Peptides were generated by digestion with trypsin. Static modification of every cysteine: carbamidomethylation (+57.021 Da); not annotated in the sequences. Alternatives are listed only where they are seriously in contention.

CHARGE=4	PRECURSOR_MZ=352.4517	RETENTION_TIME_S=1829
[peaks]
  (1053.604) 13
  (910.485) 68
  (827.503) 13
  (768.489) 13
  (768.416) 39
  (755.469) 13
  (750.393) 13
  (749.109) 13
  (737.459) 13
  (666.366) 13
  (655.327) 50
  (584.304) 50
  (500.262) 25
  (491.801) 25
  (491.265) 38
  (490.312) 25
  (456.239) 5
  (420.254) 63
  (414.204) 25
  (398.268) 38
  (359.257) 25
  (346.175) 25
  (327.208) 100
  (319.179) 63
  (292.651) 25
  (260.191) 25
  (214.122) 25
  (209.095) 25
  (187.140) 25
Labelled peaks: 584.304 y4 | 292.651 y4 2+ | 655.327 y5 +A | 768.416 y6 +L | 910.485 y8 +AA | 491.265 y9 2+ +A | 327.208 b4 | 214.122 int(AAA) | 500.262 int(AHKY)
Shortlist: {"VVAGVAAALAHKYH": "90%"}
Modifications: none
Calculated mass: 1405.7830 Da
Precursor error: -3.8 ppm
Bonds covered: 6 of 13
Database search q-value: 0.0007
Order not shown by the fragments: V1-G4, H11-H14